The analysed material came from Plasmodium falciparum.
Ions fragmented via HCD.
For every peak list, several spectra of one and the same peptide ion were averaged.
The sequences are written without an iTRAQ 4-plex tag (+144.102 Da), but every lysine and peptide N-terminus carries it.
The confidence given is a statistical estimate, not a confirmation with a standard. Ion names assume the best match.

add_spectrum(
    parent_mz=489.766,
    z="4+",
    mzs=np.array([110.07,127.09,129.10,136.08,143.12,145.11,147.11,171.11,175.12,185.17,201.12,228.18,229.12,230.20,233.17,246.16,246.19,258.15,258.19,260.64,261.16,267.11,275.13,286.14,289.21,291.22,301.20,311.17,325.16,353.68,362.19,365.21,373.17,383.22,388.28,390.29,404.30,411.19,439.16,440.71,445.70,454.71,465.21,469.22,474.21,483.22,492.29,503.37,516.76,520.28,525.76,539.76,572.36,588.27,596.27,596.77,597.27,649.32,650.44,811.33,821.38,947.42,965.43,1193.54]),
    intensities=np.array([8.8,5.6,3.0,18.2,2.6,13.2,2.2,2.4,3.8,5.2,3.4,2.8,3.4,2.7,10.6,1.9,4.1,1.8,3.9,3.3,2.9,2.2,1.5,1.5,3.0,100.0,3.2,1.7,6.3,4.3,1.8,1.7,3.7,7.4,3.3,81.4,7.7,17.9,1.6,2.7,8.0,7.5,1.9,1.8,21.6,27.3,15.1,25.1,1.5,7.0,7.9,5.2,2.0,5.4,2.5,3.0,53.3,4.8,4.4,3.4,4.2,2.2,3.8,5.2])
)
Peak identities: 291.22 y1 | 390.29 y2 | 503.37 y3 | 650.44 y4 | 246.16 b1 | 383.22 b2 | 520.28 b3 | 260.64 b3²⁺ | 649.32 b4 | 325.16 b4²⁺ | 353.68 b5²⁺ | 821.38 b6 | 411.19 b6²⁺ | 454.71 b7²⁺ | 965.43 b8 | 483.22 b8²⁺ | 539.76 b9²⁺ | 1193.54 b10 | 597.27 b10²⁺ | 365.21 b2-H2O | 445.70 b7-H2O²⁺ | 947.42 b8-H2O | 474.21 b8-H2O²⁺ | 588.27 b10-H2O²⁺ | 143.12 internal GL-CO | 171.11 internal GL | 201.12 internal LD-CO | 229.12 internal LD | 233.17 internal LF-CO | 258.15 internal SGL | 261.16 internal LF | 267.11 internal HE | 275.13 internal HH | 286.14 internal GLD | 373.17 internal DSGL | 439.16 internal HEGD | 110.07 imm. H | 145.11 tag ion
Likeliest peptide: THHEGDSGLDLFIVK, 0.99
Calculated mass: 1955.0356 Da | Cleavages seen: 14 of 14 | Order not shown by the fragments: none